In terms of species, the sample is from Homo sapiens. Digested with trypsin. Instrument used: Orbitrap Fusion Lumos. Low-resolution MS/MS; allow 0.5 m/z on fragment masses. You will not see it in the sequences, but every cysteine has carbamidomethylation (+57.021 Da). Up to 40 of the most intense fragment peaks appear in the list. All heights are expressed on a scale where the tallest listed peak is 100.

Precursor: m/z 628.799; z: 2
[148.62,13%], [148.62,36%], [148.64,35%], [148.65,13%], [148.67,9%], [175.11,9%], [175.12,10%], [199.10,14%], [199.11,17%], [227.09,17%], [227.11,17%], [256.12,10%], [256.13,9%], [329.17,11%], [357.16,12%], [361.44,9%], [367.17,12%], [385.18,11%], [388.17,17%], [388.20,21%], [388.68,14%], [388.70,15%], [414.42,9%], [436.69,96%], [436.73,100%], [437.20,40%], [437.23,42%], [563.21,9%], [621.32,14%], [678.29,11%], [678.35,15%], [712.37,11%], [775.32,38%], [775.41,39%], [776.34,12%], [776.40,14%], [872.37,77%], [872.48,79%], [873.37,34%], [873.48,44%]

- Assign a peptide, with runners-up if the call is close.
  TGPEPPGPDSFR (secure, 99%)

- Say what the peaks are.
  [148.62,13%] unknown, [148.62,36%] unknown, [148.64,35%] unknown, [148.65,13%] unknown, [148.67,9%] unknown, [175.11,9%] unknown, [175.12,10%] y1, [199.10,14%] unknown, [199.11,17%] unknown, [227.09,17%] unknown, [227.11,17%] unknown, [256.12,10%] b3, [256.13,9%] unknown, [329.17,11%] unknown, [357.16,12%] a4, [361.44,9%] unknown, [367.17,12%] b4-H2O, [385.18,11%] b4, [388.17,17%] unknown, [388.20,21%] y7++, [388.68,14%] unknown, [388.70,15%] unknown, [414.42,9%] unknown, [436.69,96%] unknown, [436.73,100%] y8++, [437.20,40%] unknown, [437.23,42%] unknown, [563.21,9%] unknown, [621.32,14%] y5, [678.29,11%] unknown, [678.35,15%] y6, [712.37,11%] unknown, [775.32,38%] unknown, [775.41,39%] y7, [776.34,12%] y7 M+1, [776.40,14%] unknown, [872.37,77%] unknown, [872.48,79%] y8, [873.37,34%] y8 M+1, [873.48,44%] unknown

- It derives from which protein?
  Dynein axonemal heavy chain 9 (DNAH9, Q9NYC9), residues 106 to 117.